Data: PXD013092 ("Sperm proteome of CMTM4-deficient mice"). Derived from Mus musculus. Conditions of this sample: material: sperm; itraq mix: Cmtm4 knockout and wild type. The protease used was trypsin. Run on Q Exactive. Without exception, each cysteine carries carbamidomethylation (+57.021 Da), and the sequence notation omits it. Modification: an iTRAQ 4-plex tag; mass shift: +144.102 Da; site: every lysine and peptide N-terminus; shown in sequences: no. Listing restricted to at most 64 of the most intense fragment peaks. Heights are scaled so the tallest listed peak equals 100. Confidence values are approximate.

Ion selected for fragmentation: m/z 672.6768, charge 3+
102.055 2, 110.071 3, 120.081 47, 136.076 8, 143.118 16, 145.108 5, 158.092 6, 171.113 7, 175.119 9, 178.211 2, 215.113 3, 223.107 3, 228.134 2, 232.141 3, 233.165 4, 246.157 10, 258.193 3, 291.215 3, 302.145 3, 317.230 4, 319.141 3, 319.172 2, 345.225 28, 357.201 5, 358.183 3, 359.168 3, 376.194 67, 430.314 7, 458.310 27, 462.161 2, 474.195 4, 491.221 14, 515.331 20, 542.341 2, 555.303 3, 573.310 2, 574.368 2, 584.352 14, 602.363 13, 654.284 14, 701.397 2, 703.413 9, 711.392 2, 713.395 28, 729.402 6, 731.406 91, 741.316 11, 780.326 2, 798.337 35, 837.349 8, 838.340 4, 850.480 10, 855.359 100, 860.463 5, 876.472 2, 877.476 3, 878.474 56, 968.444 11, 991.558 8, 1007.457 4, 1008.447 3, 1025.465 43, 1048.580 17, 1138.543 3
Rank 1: TVIGSEFIGIGGSYDGSGR, probability 99%
Mods: only the fixed ones
Molecular formula: C85[13C]3H138N23[15N]O30
Precursor mass error: +0.2 ppm
Matched intensity: 94%
Cleavages seen: 18 of 18
Protein match: Dipeptidase 3 (Dpep3, Q9DA79)
Protein positions: 344-362
Species: Mus musculus
Observed mass: 2015.009 Da
Peak labels:
y9: 855.36
b6: 731.41
y4: 376.19
b7: 878.47
imm(F): 120.08
y11: 1025.47
y8: 798.34
b2: 345.23
b6-H2O: 713.40
b3: 458.31
b4: 515.33
b9: 1048.58
IG-CO internal: 143.12
b5-H2O: 584.35
y5: 491.22
y6: 654.28
b5: 602.36
y7: 741.32
y10: 968.44
a7: 850.48
b1: 246.16
y1: 175.12
a6: 703.41
imm(Y): 136.08
y9-H2O: 837.35
b8: 991.56
a3: 430.31
IG internal: 171.11
y1-NH3: 158.09
b7-H2O: 860.46
cleaved tag: 145.11
y9-NH3: 838.34
y11-H2O: 1007.46
y5-NH3: 474.20
a2: 317.23
y4-NH3: 359.17
y2: 232.14
y2-NH3: 215.11
y12: 1138.54
y11-NH3: 1008.45
y3-NH3: 302.15
y4-H2O: 358.18
a5: 574.37
imm(E): 102.06
GIG internal: 228.13
y8-H2O: 780.33
y3: 319.17